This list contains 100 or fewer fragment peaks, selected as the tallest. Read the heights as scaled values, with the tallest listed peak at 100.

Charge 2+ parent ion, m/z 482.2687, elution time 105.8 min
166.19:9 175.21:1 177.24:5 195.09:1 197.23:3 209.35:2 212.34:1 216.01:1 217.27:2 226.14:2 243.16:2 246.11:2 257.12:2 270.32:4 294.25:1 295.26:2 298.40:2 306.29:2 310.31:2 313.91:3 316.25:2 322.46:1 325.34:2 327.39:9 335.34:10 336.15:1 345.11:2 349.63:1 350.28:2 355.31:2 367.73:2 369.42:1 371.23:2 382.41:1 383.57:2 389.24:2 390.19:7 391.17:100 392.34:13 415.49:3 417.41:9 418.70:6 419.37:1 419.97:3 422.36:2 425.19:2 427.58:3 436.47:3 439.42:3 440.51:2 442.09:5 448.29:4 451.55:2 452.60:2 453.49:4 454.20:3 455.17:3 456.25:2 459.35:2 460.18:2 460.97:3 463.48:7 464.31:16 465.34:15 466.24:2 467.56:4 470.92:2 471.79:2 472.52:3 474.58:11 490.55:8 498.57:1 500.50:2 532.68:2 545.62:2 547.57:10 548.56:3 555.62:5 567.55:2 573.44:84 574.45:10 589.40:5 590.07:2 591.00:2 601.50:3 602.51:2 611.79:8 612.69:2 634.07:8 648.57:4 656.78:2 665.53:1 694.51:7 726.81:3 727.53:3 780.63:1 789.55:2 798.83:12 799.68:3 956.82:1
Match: GVLFGVPGAF
Est. probability: 99%
Chemical formula: C48H70N10O11; Backbone bonds with an ion: 6 of 9; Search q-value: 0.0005; Observed mass: 962.523 Da; Cleavage: one end was not made by the enzyme
Peak identities:
mz,ion
166.19,y1+
270.32,b3+
391.17,y4+
392.34,y4+ M+1
417.41,b4+
474.58,b5+
490.55,y5+
547.57,y6+
548.56,y6+ M+1
555.62,b6-H2O+
573.44,b6+
574.45,b6+ M+1
694.51,y7+
727.53,b8+
798.83,b9+
799.68,b9+ M+1

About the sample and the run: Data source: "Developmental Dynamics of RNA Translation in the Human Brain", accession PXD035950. Organism: Homo sapiens. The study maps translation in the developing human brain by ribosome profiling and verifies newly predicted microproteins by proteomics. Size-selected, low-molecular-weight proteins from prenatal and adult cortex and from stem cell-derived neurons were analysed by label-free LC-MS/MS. The sample: material: neurons. Digestion of the proteins employed trypsin. Measured on LTQ Orbitrap Velos (CID). Low-resolution MS/MS; allow 0.5 m/z on fragment masses.